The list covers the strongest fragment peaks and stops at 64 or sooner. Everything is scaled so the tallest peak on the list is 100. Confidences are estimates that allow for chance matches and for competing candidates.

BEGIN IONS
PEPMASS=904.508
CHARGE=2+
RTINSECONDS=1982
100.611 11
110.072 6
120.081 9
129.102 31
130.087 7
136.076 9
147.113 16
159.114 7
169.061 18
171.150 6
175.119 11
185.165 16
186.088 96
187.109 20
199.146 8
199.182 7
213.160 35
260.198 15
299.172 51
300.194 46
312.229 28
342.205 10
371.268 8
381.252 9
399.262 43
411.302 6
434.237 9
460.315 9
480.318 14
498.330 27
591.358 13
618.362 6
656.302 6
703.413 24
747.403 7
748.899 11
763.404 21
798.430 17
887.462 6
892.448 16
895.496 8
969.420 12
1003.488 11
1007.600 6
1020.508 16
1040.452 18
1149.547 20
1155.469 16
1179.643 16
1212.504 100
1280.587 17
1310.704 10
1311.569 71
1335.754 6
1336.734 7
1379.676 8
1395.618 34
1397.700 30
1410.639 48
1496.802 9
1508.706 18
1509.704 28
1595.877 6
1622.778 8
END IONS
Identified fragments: 129.102 is y1-H2O, 130.087 is y1-NH3, 136.076 is Y immonium, 147.113 is y1, 185.165 is a2, 213.160 is b2, 260.198 is y2, 312.229 is b3, 411.302 is b4, 480.318 is b5-H2O, 498.330 is b5, 748.899 is y13^2, 798.430 is y14^2, 895.496 is parent-H2O^2, 1007.600 is y8, 1179.643 is y10, 1397.700 is y12
Top hit: IVVVSMGDVVRYETLK (0.99)
PTMs: none | Molecular formula: C81H138N20O24S | Intensity explained: 24% | Backbone bonds with an ion: 8 of 15 | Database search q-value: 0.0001 | Protein: UPF0200 protein MMP1282 (MMP1282, Q6LXR7) | Species: Methanococcus maripaludis | Observed mass: 1807.001 Da | Stretches of unproven order: I1-V2, G7-D8, V9-T14
Likely interfering peptide: GQILDMEQEGDMSIIK [z=2] - 186.088 is b2, 299.172 is b3, 460.315 is y4, 591.358 is y5, 763.404 is y7, 892.448 is y8, 1020.508 is y9, 1149.547 is y10, 1280.587 is y11, 1395.618 is y12, 1508.706 is y13

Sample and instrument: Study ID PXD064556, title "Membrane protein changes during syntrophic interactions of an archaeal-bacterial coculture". Species in the dataset: Nitratidesulfovibrio vulgaris str. Hildenborough and Methanococcus maripaludis S2. Conditions of this sample: treatment: monoculture; material: whole cells; medium: CCMA medium, anaerobic, 37 °C; time: stationary phase. Proteins were digested with trypsin. Acquired on Orbitrap Exploris 480 with HCD.